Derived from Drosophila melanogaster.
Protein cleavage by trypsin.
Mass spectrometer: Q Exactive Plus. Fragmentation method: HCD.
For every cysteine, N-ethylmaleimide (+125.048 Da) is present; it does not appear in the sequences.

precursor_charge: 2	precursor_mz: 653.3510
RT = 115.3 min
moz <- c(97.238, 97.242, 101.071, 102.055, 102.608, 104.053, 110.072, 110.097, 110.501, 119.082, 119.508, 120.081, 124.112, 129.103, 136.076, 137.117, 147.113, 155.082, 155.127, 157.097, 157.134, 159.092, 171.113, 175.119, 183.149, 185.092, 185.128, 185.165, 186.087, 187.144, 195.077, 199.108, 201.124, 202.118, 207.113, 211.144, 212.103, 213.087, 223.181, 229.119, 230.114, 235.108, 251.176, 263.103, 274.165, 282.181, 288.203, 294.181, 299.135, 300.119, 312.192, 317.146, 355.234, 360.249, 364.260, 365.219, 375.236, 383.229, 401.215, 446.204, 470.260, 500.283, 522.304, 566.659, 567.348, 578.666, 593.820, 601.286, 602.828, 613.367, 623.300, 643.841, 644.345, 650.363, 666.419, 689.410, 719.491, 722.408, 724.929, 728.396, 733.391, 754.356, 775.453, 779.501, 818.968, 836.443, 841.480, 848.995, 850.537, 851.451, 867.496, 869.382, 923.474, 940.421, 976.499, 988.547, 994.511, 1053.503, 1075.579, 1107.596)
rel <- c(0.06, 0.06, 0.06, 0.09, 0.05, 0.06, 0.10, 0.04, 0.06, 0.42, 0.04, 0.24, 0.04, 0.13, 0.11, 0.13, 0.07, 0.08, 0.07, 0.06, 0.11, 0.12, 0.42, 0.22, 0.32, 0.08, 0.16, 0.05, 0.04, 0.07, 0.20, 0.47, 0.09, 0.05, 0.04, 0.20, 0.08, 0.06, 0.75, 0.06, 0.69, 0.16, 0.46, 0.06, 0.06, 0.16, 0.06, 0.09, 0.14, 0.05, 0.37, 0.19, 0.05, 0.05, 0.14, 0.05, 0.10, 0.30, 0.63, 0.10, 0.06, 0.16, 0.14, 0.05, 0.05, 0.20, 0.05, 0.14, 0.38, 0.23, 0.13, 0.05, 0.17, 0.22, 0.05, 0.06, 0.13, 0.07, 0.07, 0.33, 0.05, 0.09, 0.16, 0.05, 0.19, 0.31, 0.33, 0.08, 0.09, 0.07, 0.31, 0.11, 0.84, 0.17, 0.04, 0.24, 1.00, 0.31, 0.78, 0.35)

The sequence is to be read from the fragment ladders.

The 2+ precursor ion, m/z 653.3510, has neutral mass 1304.687 Da.

For the y series, read from the C-terminus and start from water plus a proton (19.018):
y1 175.119: +156.101 = R
y2 288.203: +113.084 = L/I
y3 375.236: +87.033 = S
y4 522.304: +147.068 = F
y5 650.363: +128.059 = Q
y6 836.443: +186.080 = W
y7 923.474: +87.031 = S
y8 994.511: +71.037 = A
y9 1107.596: +113.085 = L/I
Beyond the last y ion, up to the whole peptide (MH+): 198.10 = a gap that could be P + T

b series (read from the N-terminus; start 1.007, a proton):
b2 199.108: +198.101 = a gap that could be P + T
b3 312.192: +113.084 = L/I
b4 383.229: +71.037 = A
b5 470.260: +87.031 = S

Result: <gap 198.101>LASWQFSLR, incomplete where a mass is shown. Leu and Ile weigh the same, so both are written L.

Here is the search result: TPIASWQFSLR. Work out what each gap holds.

TP accounts for the 198.101 gap (calc. 198.100).
Calculated mass 1304.688 Da; observed 1304.687 Da.

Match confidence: 99%
Annotation:
175.119 → y1
288.203 → y2
375.236 → y3
522.304 → y4
650.363 → y5
836.443 → y6
923.474 → y7
994.511 → y8
1107.596 → y9
602.828 → y10++
199.108 → b2
312.192 → b3
383.229 → b4
470.260 → b5
976.499 → y8-H2O
593.820 → y10-H2O++
294.181 → b3-H2O
365.219 → b4-H2O
171.113 → a2
355.234 → a4
644.345 → precursor-H2O++
282.181 → internal-PIA
101.071 → Imm-Q
120.081 → Imm-F
159.092 → Imm-W
Apparently also in the isolation window: TQSFLDLVPER, 2+, precursor 652.85. Ions: b2 230.114, b3 317.146, y3 401.215, y4 500.283, y5 613.367, y6 728.396, y7 841.480, y8 988.547, y9 1075.579